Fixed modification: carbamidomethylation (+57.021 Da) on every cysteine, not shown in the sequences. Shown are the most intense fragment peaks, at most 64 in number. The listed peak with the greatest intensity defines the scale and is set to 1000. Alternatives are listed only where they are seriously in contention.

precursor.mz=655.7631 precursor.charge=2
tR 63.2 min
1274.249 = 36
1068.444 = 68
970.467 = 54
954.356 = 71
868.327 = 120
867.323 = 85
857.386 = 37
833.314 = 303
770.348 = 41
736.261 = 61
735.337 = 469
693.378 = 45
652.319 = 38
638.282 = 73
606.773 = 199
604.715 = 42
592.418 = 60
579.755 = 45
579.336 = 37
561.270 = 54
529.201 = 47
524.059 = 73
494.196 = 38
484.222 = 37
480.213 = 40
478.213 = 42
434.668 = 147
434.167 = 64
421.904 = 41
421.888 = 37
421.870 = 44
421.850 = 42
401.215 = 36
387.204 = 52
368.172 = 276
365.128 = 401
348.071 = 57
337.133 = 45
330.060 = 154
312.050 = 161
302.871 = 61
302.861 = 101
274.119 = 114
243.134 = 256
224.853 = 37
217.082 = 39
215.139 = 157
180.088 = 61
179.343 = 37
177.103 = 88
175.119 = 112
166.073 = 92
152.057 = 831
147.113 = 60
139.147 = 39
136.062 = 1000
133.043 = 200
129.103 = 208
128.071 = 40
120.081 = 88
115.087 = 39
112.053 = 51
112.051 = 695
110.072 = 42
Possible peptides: {"GFCLPPHCS(ph)R": "fairly confident"}
Precursor mass error: +1.5 ppm
Explained intensity: 29%
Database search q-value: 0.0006
Stretches of unproven order: G1-C3, P6-S9
Fragment annotation: immonium H (110.072) | immonium F (120.081) | immonium C(cam) (133.043) | y1 (175.119) | a2 (177.103) | a3 (337.133) | b3 (365.128) | y6-H3PO4++ (368.172) | b4 (478.213) | parent-H3PO4++ (606.773) | y5-H3PO4 (638.282) | y6-H3PO4 (735.337) | y5 (736.261) | y6 (833.314)

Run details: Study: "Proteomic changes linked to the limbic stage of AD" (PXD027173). Sampled organism(s): Homo sapiens. Recorded for this sample: material: brain tissue, entorhinal cortex; clinical group: Alzheimer's disease (Braak stage III-IV); extract: Fe(III)-IMAC phosphopeptide enrichment. Peptides were generated by digestion with trypsin. The instrument in this experiment was Q Exactive HF; ions were fragmented by HCD.